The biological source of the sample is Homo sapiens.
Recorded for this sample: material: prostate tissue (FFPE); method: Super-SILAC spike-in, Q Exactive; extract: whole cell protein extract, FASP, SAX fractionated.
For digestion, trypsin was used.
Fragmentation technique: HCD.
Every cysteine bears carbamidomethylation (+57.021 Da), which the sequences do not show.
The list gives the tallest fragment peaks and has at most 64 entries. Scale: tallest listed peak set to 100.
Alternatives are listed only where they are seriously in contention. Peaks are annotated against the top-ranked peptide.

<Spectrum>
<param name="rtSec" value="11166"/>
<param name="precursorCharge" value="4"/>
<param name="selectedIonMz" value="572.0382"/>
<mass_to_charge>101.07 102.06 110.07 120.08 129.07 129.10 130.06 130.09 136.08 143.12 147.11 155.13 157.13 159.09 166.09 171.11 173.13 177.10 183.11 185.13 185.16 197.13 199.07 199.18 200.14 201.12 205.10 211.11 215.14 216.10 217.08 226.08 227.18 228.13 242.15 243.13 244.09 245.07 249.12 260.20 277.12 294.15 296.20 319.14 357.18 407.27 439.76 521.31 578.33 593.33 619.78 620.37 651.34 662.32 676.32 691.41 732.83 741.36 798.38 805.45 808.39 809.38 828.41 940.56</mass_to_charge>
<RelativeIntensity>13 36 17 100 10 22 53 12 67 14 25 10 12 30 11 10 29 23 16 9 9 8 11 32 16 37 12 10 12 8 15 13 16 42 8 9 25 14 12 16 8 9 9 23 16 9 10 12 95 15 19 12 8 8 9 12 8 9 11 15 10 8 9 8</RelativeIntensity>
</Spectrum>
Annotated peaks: 147.11 = y(1), 260.20 = y(2), 407.27 = y(3), 521.31 = y(4), 578.33 = y(5), 691.41 = y(6), 805.45 = y(7), 228.13 = b(2), 357.18 = b(3), 619.78 = b(10)^2, 676.32 = b(11)^2, 129.10 = y(1)-18, 130.09 = y(1)-17, 211.11 = b(2)-17, 200.14 = a(2), 319.14 = int(GNF), 101.07 = immonium Q, 102.06 = immonium E, 110.07 = immonium H, 120.08 = immonium F, 159.09 = immonium W
Peptide call: INESTQNWHQLENIGNFIK, probability 0.99
Modifications: none | Theoretical neutral mass: 2284.1236 Da | From protein: Calponin-1 (CNN1, P51911) | Protein positions: 75-93 | Neutral mass: 2284.124 Da | Order not fixed by the main ion series: I1-N2, S4-Q10